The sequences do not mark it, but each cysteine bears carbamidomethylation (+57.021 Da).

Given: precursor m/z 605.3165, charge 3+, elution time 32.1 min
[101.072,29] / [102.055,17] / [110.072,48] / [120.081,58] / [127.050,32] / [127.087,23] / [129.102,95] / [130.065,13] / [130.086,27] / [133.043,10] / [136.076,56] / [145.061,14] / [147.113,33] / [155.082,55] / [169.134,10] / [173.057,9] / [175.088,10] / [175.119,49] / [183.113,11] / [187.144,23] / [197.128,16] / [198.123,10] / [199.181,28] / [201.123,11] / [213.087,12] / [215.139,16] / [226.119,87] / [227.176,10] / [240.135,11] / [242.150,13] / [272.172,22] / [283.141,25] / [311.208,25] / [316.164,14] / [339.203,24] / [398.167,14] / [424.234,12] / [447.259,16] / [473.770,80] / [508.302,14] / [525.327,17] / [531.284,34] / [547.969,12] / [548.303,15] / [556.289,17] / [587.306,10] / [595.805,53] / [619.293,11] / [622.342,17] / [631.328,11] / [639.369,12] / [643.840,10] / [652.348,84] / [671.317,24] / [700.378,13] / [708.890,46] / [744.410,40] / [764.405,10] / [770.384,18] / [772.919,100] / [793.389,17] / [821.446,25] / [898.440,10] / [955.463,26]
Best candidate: GDPGALLEDVAHNPRPR
Chance of being right: 0.99
Theoretical neutral mass: 1812.9231 Da; Mass error: +2.5 ppm; Share of listed intensity explained: 60%; Protein match: SUN domain-containing protein 5 (SUN5, Q8TC36); Protein's organism: Homo sapiens; Residues the ladder does not order: G1-D2, A11-H12, P14-R15
Ions assigned:
175.12 y1
272.17 y2
525.33 y4
639.37 y5
424.23 y7^2+
473.77 y8^2+
531.28 y9^2+
595.81 y10^2+
652.35 y11^2+
708.89 y12^2+
744.41 y13^2+
772.92 y14^2+
821.45 y15^2+
547.97 y15^3+
173.06 b2
398.17 b5
508.30 y4-17
622.34 y5-17
643.84 y11-17^2+
700.38 y12-17^2+
764.41 y14-17^2+
145.06 a2
127.09 int(PG-28)
155.08 int(PG)
199.18 int(LL-28)
213.09 int(DP)
226.12 int(PGA)
227.18 int(LL)
242.15 int(GAL)
339.20 int(PGAL)
102.06 E immonium
110.07 H immonium
548.30 y15^3+ iso1

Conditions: Species of origin: Homo sapiens. Sample conditions: material: ejaculated spermatozoa. The data were collected using HCD fragmentation.